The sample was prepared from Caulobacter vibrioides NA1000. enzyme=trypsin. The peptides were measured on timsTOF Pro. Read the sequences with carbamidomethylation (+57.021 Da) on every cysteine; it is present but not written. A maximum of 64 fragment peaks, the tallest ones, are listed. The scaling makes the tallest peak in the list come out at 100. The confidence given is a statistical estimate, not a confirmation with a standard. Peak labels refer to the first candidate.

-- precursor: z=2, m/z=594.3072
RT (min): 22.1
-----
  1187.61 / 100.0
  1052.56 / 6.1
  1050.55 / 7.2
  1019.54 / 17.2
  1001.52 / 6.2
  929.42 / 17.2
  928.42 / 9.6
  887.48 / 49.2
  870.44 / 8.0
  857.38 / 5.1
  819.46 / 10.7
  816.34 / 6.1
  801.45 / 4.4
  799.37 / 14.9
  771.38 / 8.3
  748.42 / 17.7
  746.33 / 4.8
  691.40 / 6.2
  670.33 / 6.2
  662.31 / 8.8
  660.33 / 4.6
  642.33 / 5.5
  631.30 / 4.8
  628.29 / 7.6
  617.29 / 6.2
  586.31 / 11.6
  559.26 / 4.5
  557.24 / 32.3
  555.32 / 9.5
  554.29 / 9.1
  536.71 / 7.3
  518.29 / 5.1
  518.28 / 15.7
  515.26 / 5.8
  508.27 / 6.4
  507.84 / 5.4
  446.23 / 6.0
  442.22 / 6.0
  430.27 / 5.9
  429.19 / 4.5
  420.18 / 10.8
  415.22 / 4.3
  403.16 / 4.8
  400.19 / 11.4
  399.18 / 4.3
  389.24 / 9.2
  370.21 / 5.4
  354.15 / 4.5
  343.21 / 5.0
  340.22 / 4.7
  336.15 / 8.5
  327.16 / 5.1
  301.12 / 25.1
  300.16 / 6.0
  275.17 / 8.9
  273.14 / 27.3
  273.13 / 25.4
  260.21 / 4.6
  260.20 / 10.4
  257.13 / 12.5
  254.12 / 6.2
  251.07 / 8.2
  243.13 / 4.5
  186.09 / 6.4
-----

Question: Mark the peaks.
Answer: y2 at 260.20, y3 at 389.24, y4 at 518.28, y8 at 887.48, y9 at 1050.55, b2 at 301.12, b4 at 429.19, b5 at 557.24, b6 at 670.33, b7 at 799.37, b7(2+) at 400.19, b8 at 928.42, y8-NH3 at 870.44, a2 at 273.14, a6 at 642.33, a7 at 771.38, p at 1187.61, internal YAGQ at 420.18

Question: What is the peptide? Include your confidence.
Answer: {"HYAGQIEELK": 0.99}

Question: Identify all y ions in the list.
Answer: y2, y3, y4, y8 and y9.

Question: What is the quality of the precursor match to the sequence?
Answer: The calculated value is m/z 594.3064, and the resulting error is +1.4 ppm.